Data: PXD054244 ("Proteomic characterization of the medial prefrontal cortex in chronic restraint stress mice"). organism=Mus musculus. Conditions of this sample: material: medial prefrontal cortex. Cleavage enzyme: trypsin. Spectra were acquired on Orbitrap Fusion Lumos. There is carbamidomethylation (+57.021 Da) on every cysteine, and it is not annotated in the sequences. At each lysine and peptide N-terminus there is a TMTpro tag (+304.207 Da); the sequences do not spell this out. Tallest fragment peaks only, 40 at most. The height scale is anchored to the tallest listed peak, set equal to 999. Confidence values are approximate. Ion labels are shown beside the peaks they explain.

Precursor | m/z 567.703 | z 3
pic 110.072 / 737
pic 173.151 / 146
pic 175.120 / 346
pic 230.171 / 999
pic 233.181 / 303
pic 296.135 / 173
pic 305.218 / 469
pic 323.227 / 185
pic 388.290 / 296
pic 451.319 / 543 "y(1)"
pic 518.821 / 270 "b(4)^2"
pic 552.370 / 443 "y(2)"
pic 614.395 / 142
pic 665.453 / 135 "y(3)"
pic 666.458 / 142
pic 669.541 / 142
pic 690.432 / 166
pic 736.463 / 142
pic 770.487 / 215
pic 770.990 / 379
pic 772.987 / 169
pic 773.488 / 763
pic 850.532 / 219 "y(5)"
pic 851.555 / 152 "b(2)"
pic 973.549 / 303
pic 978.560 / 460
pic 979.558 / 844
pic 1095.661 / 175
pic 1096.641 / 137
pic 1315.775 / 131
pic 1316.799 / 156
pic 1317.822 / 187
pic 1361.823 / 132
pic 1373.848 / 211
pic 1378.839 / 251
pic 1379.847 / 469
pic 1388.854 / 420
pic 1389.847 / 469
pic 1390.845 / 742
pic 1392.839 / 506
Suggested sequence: NKGQLTK 90%
Formula: C57[13C]21H136N14[15N]6O20
Monoisotopic mass: 1700.0766 Da
Backbone bonds with an ion: 4 of 6
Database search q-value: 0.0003
Protein match: Septin-7 (Septin7, O55131)
Location: 326-332
Species: Mus musculus
Measured neutral mass: 1700.087 Da
Order not shown by the fragments: N1-K2, G3-Q4